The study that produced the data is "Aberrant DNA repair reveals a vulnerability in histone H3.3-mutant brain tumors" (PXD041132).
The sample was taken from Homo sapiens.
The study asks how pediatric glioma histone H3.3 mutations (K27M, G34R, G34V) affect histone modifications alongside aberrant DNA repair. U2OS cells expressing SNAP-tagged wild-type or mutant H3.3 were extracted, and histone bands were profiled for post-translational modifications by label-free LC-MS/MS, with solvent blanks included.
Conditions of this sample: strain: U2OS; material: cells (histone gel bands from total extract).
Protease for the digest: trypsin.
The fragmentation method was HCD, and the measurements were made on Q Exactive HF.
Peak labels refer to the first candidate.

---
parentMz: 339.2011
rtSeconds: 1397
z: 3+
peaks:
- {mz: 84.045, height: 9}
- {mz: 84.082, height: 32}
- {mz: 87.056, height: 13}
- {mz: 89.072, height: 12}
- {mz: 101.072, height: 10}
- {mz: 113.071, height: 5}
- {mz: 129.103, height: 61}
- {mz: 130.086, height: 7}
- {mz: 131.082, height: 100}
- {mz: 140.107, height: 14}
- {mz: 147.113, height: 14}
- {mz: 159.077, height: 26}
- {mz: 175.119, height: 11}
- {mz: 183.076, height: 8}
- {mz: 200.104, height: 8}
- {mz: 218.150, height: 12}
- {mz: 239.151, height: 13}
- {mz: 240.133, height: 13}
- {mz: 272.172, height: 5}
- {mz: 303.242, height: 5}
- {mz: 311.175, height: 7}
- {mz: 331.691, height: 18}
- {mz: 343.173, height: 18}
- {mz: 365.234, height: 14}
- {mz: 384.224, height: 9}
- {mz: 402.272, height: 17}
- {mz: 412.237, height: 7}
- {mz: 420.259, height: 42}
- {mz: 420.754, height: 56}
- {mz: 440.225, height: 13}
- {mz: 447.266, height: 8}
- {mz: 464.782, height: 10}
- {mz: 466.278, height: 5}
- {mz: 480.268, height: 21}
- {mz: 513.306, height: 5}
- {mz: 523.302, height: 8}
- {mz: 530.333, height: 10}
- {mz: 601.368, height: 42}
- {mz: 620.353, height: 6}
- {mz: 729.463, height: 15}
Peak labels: 147.11: y1, 218.15: y2, 402.27: y3, 530.33: y4, 601.37: y5, 729.46: y6, 365.23: y6^2, 464.78: y8^2, 159.08: b2, 129.10: y1-H2O, 130.09: y1-NH3, 513.31: y4-NH3, 420.75: y7-NH3^2, 131.08: a2, 200.10: internal AQ, 384.22: internal AQK(prop), 84.05: imm Q-NH3, 84.08: imm K-NH3, 101.07: imm Q
Likeliest peptide: SAQKAQK(prop)AK - fairly confident, 90%
Calculated monoisotopic mass: 1014.5822 Da
Precursor error: -0.7 ppm
Cleavages seen: 8 of 8
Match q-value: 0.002